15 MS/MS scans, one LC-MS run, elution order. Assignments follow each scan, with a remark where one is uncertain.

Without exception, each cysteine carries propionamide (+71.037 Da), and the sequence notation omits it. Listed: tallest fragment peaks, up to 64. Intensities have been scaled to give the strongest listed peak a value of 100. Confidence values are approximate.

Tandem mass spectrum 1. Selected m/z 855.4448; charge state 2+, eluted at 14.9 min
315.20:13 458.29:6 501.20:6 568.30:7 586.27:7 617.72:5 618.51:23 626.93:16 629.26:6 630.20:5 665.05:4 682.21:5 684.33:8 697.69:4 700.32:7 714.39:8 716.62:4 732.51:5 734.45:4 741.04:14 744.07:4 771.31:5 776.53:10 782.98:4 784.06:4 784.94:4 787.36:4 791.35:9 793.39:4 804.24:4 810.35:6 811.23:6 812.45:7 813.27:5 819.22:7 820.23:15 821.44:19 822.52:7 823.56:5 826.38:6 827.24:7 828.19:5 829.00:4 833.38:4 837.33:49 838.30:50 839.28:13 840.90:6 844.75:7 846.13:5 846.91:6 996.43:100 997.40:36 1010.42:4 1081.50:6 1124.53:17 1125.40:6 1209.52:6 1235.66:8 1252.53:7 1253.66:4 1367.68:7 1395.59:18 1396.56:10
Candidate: ASALDQKPQAAQGEPAK (99%)
Modified residues: none | Molecular formula: C72H120N22O26 | Calculated mass: 1708.8744 Da | Bond coverage: 12 of 16 | Neutral mass: 1708.875 Da | Order not shown by the fragments: P8-Q9, G13-E14, P15-K17
Peaks accounted for:
315.20 y3
458.29 b5
501.20 y5
568.30 b6-H2O
586.27 b6
626.93 y12^2
629.26 y6
682.21 y7-H2O
684.33 y13^2
700.32 y7
714.39 b7
741.04 y14^2
771.31 y8
776.53 y15^2
793.39 b8-H2O
820.23 y16^2
996.43 y10
997.40 y10 M+1
1010.42 b10
1081.50 b11
1124.53 y11
1125.40 y11 M+1
1209.52 b12
1235.66 y12-NH3
1252.53 y12
1253.66 y12 M+1
1395.59 b14
1396.56 b14 M+1

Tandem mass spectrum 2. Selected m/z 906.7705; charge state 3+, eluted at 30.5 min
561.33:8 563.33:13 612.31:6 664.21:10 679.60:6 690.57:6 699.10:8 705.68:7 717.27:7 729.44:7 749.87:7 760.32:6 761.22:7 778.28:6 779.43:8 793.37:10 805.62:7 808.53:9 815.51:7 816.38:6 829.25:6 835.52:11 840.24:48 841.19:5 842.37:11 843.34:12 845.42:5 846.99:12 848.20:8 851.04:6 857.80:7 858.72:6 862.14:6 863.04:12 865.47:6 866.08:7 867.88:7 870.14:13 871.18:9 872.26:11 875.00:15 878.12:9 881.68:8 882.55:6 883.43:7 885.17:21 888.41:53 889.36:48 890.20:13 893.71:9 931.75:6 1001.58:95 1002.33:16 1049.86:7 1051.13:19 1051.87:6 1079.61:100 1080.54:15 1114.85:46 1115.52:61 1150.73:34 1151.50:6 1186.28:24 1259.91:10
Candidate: SIM[+15.9949]AAAGVPVVEGYHGKDQSDQCLR (99%)
Modified residues: oxidation on M3 | Molecular formula: C114H184N34O39S2 | Calculated mass: 2717.2901 Da | Bond coverage: 10 of 24 | Neutral mass: 2717.290 Da | Order not shown by the fragments: P9-H15, G16-K17, D18-R25
Peaks accounted for:
561.33 b6
717.27 b8
749.87 b15^2
840.24 y23^3
842.37 b17^2
878.12 y24^3
1001.58 y17^2
1051.13 y18^2
1079.61 y19^2
1115.52 y20^2
1150.73 y21^2
1186.28 y22^2
1259.91 y23^2

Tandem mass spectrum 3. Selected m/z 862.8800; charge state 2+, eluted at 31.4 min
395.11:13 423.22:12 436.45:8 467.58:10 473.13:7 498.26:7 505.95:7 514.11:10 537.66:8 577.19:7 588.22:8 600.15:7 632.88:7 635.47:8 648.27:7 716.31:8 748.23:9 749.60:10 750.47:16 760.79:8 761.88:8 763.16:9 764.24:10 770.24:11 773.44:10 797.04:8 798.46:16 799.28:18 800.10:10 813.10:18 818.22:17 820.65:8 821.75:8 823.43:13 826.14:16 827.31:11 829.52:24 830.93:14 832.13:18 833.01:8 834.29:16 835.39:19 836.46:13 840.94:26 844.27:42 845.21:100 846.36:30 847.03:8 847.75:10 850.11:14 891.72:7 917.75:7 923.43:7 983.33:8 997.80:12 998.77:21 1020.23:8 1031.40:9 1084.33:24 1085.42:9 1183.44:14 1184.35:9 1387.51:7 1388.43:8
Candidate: CYGFVTM[+15.9949]STAEEATK (90%)
Modified residues: oxidation on M7 | Molecular formula: C73H113N17O27S2 | Calculated mass: 1723.7433 Da | Bond coverage: 7 of 14 | Neutral mass: 1723.745 Da | Order not shown by the fragments: C1-Y2, M7-T9, E11-K15
Peaks accounted for:
395.11 b3
514.11 a4
577.19 y5
648.27 y6
983.33 y9
1084.33 y10
1085.42 y10 M+1
1183.44 y11
1184.35 y11 M+1
1387.51 y13
1388.43 b12-H2O

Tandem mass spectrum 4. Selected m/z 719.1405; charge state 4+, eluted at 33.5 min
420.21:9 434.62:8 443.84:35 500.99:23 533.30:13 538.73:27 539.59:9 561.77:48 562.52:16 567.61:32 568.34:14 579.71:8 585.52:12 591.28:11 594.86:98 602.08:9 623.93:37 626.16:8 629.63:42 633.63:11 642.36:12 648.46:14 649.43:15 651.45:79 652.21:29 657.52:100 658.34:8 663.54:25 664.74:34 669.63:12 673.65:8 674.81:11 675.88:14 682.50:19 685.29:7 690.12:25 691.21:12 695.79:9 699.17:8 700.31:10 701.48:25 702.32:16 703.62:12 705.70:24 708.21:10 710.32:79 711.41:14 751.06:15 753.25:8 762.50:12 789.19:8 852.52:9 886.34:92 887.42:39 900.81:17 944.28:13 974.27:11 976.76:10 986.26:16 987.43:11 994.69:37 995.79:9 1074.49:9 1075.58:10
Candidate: TDRPSLEKPEPIHLSVSTPVTQGGTVK (90%)
Modified residues: none | Molecular formula: C125H209N35O42 | Calculated mass: 2872.5294 Da | Bond coverage: 6 of 26 | Neutral mass: 2872.533 Da | Order not shown by the fragments: T1-K8, P9-I12, L14-V16, P19-K27
Peaks accounted for:
443.84 y9^2
682.50 b12^2
751.06 b13^2
886.34 y9
887.42 y9 M+1
900.81 b16^2
944.28 b17^2
974.27 y19^2
994.69 b18^2
1074.49 y11

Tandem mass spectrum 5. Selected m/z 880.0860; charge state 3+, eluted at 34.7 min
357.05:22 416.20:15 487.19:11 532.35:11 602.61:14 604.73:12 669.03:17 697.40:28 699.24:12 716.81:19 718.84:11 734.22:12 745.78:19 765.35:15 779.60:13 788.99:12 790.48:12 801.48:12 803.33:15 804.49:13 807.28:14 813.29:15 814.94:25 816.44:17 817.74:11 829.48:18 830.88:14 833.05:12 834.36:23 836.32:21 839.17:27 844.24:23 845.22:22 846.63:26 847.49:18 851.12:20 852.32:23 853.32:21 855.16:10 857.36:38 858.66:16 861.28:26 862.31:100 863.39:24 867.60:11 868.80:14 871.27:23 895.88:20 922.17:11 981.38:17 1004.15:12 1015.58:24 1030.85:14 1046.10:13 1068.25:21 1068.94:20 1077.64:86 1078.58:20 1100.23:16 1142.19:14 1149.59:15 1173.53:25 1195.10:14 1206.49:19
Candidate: [+42.0106]-SNLKPDVEHCTGAGTGSPLEEEVR (90%)
Modified residues: acetylation on the N-terminus | Molecular formula: C109H176N32O42S | Calculated mass: 2637.2341 Da | Bond coverage: 10 of 23 | Neutral mass: 2637.236 Da | Order not shown by the fragments: S1-L3, P5-D6, C10-A13, G14-T15, G16-S17, P18-E20, E21-R24
Peaks accounted for:
357.05 b3
532.35 y4
697.40 b6
788.99 y15^2
857.36 y16^2
871.27 y7
922.17 y17^2
1015.58 y9
1077.64 y20^2
1173.53 y11

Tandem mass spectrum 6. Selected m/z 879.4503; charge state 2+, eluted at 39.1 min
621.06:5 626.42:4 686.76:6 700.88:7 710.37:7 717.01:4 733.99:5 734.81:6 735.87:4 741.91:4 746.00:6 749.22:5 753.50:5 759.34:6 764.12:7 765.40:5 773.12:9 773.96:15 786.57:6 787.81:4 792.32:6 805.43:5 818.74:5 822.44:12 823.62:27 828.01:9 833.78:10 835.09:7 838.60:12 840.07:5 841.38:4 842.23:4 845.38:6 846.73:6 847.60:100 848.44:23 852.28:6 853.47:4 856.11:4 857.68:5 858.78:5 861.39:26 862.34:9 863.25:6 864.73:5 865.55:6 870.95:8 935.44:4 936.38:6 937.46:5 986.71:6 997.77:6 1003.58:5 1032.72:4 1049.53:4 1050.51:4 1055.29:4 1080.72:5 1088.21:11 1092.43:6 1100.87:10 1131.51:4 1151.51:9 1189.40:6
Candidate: [-17.0265]-QGSLHGM[+15.9949]LINTPYVTK (90%)
Modified residues: cyclisation to pyroglutamate on the N-terminus and oxidation on M7 | Molecular formula: C78H124N20O24S | Calculated mass: 1756.8818 Da | Bond coverage: 5 of 15 | Neutral mass: 1756.886 Da | Order not shown by the fragments: Q1-M7, P12-K16
Peaks accounted for:
710.37 b7
822.44 y7
935.44 y8
936.38 b9
1050.51 b10
1151.51 b11

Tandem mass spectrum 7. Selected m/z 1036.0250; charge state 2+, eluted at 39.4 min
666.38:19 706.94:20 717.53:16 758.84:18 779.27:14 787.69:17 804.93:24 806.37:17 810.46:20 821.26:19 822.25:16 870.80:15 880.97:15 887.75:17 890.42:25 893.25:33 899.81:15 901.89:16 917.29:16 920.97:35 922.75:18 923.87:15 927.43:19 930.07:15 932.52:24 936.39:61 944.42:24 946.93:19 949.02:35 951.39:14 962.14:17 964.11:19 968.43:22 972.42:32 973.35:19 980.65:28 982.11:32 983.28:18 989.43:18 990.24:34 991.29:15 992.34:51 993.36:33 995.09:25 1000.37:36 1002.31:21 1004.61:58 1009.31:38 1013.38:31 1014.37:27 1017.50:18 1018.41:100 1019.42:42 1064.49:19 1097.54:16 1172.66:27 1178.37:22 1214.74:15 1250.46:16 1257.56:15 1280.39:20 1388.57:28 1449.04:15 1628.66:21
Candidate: ISLEYSELQDKVTSTETK (90%)
Modified residues: none | Molecular formula: C89H147N21O35 | Calculated mass: 2070.0368 Da | Bond coverage: 4 of 17 | Neutral mass: 2070.035 Da | Order not shown by the fragments: I1-S2, L3-E4, Y5-D10, K11-V12, T13-K18
Peaks accounted for:
666.38 y6
893.25 y8
936.39 y16^2
1178.37 b10
1628.66 y14

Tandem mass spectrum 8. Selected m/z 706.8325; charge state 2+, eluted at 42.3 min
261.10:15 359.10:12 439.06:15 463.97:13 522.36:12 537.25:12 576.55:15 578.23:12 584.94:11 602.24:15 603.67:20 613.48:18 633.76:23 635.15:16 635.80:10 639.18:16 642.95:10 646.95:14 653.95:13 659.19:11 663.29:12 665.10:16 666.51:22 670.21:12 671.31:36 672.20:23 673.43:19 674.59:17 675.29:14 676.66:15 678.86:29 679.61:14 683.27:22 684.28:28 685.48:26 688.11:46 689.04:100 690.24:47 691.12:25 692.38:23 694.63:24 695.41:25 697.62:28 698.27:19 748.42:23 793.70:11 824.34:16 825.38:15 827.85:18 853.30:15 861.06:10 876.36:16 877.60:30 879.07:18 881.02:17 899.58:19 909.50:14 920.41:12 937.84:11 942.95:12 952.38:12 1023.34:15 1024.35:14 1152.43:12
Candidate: FLEM[+15.9949]CDDLLAR (90%)
Modified residues: oxidation on M4 | Molecular formula: C60H97N15O20S2 | Calculated mass: 1411.6476 Da | Bond coverage: 4 of 10 | Neutral mass: 1411.650 Da | Order not shown by the fragments: F1-L2, C5-L8, L9-R11
Peaks accounted for:
261.10 b2
359.10 y3
537.25 b4
876.36 y7
1023.34 y8
1152.43 y9

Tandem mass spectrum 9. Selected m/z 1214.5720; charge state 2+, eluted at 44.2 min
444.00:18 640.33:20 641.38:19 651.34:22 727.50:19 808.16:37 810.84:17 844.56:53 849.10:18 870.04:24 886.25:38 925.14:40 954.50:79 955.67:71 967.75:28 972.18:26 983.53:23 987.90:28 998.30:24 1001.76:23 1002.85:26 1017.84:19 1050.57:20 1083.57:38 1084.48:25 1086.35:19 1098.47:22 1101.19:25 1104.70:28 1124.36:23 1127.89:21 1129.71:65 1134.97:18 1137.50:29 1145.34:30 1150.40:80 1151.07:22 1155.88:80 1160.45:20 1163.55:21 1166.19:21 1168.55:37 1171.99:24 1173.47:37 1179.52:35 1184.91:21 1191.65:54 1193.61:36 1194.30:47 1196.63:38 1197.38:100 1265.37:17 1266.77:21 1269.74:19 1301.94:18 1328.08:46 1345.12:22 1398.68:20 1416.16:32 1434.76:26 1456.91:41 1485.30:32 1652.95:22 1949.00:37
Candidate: [-17.0265]-QASEGANSTSDSVQEPVVLFHSR (60%) / something else (40%)
Neutral mass: 2427.129 Da
Peaks accounted for:
954.50 y8
1083.57 y9
1084.48 y9 M+1

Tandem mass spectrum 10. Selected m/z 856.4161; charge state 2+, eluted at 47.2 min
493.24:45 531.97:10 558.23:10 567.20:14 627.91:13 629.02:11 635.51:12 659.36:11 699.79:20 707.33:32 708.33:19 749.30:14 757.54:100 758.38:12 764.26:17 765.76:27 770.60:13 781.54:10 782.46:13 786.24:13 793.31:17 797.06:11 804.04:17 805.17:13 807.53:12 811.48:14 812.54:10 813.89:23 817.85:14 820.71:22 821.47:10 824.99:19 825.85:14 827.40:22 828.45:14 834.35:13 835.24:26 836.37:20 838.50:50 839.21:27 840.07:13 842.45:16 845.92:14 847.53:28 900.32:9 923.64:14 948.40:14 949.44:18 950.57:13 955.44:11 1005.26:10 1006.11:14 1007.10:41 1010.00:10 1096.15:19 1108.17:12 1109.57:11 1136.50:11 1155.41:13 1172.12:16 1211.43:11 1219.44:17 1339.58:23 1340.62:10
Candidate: VVCEDFLQDVSASTK (90%)
Modified residues: only the fixed ones | Molecular formula: C73H118N18O27S | Calculated mass: 1710.8135 Da | Bond coverage: 6 of 14 | Neutral mass: 1710.818 Da | Order not shown by the fragments: E4-F6, D9-V10, S11-K15
Peaks accounted for:
493.24 y5
707.33 y7
708.33 y7 M+1
757.54 y13^2
764.26 b6
835.24 y8
847.53 p-H2O^2
948.40 y9
1219.44 b10
1339.58 y12
1340.62 y12 M+1

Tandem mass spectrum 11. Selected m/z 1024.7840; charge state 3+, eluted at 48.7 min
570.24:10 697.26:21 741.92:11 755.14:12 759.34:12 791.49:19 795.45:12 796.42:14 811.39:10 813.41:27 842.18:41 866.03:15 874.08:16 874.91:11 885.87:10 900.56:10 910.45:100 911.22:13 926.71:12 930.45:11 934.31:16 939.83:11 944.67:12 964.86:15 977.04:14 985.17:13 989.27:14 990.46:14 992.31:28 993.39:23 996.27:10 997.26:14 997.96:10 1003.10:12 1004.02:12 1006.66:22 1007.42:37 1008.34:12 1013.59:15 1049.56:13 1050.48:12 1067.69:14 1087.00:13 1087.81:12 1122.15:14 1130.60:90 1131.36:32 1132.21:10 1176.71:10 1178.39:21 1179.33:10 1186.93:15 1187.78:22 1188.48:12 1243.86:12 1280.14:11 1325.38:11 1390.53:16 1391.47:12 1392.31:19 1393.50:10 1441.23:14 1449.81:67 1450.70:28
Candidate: QEEEALLSEM[+15.9949]DVTGQAFEDM[+15.9949]QEQNIR (90%)
Modified residues: oxidation on M10 and oxidation on M20 | Molecular formula: C125H198N34O52S2 | Calculated mass: 3071.3336 Da | Bond coverage: 11 of 25 | Neutral mass: 3071.330 Da | Order not shown by the fragments: Q1-A5, E9-V12, G14-A16, M20-I25
Peaks accounted for:
791.49 y13^2
813.41 b7
842.18 y14^2
934.31 y7
1049.56 y8
1087.00 y18^2
1130.60 y19^2
1178.39 y9
1179.33 y9 M+1
1186.93 y20^2
1243.86 y21^2
1325.38 y10
1390.53 b12
1391.47 b12 M+1
1449.81 b25^2

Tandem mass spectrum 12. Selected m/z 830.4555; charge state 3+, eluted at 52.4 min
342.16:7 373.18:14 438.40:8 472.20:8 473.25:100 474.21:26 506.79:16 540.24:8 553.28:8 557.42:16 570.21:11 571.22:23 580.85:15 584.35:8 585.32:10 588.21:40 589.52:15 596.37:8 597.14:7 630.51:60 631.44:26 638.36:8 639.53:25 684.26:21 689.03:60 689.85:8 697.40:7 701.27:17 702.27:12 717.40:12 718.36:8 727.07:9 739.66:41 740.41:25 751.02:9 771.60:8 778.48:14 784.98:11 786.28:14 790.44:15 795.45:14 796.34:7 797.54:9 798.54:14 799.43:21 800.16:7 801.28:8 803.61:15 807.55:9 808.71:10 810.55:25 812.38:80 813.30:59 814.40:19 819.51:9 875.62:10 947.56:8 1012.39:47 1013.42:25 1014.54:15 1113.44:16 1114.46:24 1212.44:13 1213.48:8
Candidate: APVSAGLPAVTITVVTPEPASSAPEK (90%)
Modified residues: none | Molecular formula: C111H185N27O37 | Calculated mass: 2488.3425 Da | Bond coverage: 6 of 25 | Neutral mass: 2488.345 Da | Order not shown by the fragments: A1-L7, P8-V14, P17-E18, P19-A23, P24-K26
Peaks accounted for:
373.18 y3
506.79 y10^2
557.42 y11^2
580.85 b13-H2O^2
596.37 b7
630.51 b14-H2O^2
639.53 b14^2
689.03 b15^2 or y7
739.66 b16^2
786.28 y8
947.56 y19^2
1012.39 y10
1013.42 y10 M+1
1113.44 y11
1212.44 y12
1213.48 y12 M+1

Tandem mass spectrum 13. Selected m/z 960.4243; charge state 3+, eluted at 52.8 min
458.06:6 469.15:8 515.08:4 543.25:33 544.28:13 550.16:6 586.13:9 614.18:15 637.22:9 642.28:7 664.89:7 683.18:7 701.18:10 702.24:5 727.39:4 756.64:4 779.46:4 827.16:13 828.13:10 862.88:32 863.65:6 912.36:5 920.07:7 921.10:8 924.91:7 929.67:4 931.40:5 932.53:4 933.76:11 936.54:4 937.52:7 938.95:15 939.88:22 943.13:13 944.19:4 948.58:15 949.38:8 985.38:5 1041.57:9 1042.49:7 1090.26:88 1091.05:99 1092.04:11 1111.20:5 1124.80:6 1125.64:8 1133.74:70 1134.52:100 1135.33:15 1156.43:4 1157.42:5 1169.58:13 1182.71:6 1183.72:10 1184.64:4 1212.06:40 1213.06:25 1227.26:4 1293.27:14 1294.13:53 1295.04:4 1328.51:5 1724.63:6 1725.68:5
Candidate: M[+15.9949]M[+15.9949]YGVSPWGDAPIDFENSAHVPCPR (99%)
Modified residues: oxidation on M1 and oxidation on M2 | Molecular formula: C126H183N33O39S3 | Calculated mass: 2878.2513 Da | Bond coverage: 13 of 24 | Neutral mass: 2878.251 Da | Order not shown by the fragments: P7-W8, P12-N17, S18-A19, P22-R25
Peaks accounted for:
458.06 b3
469.15 y8^2
515.08 b4
543.25 y4
544.28 y4 M+1
586.13 a5
614.18 b5
642.28 y5
683.18 b6-H2O
701.18 b6
702.24 b6 M+1
779.46 y6
827.16 y14^2
862.88 y15^2
920.07 y16^2
937.52 y8
939.88 y17-NH3^2 or y17-H2O^2
948.58 y17^2
1041.57 y18^2 or b9
1090.26 y19^2
1133.74 y20^2
1156.43 b10
1212.06 y22^2
1227.26 b11
1293.27 y23^2

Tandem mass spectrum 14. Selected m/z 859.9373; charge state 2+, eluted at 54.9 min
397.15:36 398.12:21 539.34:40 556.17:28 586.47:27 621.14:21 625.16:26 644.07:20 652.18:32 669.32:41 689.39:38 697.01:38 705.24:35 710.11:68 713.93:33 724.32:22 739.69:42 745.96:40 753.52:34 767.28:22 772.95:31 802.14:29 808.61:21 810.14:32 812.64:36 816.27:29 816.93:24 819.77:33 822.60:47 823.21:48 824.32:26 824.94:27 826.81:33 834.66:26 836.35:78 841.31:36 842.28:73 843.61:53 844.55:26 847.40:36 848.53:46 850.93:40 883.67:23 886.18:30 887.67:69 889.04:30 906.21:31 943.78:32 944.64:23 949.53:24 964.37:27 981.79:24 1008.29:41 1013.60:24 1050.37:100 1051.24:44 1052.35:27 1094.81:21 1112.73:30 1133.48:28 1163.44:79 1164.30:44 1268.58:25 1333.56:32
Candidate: NLQSLITLM[+15.9949]EYYSK (99%)
Modified residues: oxidation on M9 | Molecular formula: C77H123N17O25S | Calculated mass: 1717.8597 Da | Bond coverage: 6 of 13 | Neutral mass: 1717.860 Da | Order not shown by the fragments: N1-L5, E10-Y11, Y12-K14
Peaks accounted for:
397.15 y3
556.17 b5
669.32 b6
689.39 y5
836.35 y6
850.93 p-H2O^2
883.67 b8
949.53 y7
1013.60 b9-NH3
1050.37 y8
1051.24 y8 M+1
1163.44 y9
1164.30 y9 M+1

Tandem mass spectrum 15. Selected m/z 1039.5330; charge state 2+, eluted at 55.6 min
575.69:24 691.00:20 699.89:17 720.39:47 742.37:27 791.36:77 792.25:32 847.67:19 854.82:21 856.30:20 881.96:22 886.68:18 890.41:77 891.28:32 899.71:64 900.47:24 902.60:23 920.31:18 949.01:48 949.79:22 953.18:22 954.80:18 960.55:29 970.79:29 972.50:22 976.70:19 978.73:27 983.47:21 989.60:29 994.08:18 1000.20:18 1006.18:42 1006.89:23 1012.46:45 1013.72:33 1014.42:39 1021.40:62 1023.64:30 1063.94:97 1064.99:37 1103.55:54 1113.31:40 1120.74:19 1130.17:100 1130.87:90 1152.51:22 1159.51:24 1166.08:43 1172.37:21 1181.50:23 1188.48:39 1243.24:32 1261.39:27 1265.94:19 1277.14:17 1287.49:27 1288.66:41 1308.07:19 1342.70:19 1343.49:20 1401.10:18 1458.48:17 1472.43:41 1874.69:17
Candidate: SEVLGSAFQGLVVAGECGVGK (90%)
Modified residues: only the fixed ones | Molecular formula: C90H148N24O30S | Calculated mass: 2077.0514 Da | Bond coverage: 5 of 20 | Neutral mass: 2077.051 Da | Order not shown by the fragments: S1-V3, L4-Q9, G10-L11, V13-A14, G15-K21
Peaks accounted for:
720.39 y7
791.36 y8 or b8
881.96 y18^2
890.41 y9
891.28 y9 M+1
972.50 y10-NH3
989.60 y10
1159.51 y12
1188.48 b12

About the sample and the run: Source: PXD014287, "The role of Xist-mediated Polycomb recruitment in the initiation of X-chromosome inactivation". In terms of species, the sample is from Mus musculus. The study asks how Xist RNA repeat regions recruit Polycomb complexes during the start of X-chromosome loss of activity, using Xist-inducible mutants in male mouse embryonic stem cells. ChIRP-MS captured the proteins bound to full-length Xist and to Xist lacking the B and C repeats after doxycycline induction at day 3 of differentiation, with uninduced full-length cells as the negative control. Only one run, the ΔB+C induced sample, is deposited here. About 500 million differentiated ES cells were formaldehyde cross-linked, lysed and sonicated. Xist RNA was captured by ChIRP with biotinylated probes. Bound proteins were separated by bis-tris SDS-PAGE and analysed by LC-MS/MS on an LTQ Orbitrap Velos, searched with Byonic. Sample details: strain: male embryonic stem cells, Xist-TetOP; material: differentiating embryonic stem cells; treatment: doxycycline (Xist induction); dose: 1.5 µg/ml; time: day 3 of differentiation; medium: LIF withdrawal differentiation medium (DMEM, 10% FBS); extract: Xist ChIRP pull-down, SDS-PAGE separated. Enzyme: trypsin. Spectrometer: LTQ Orbitrap Velos. Fragment masses are of low resolution, good to about 0.5 m/z.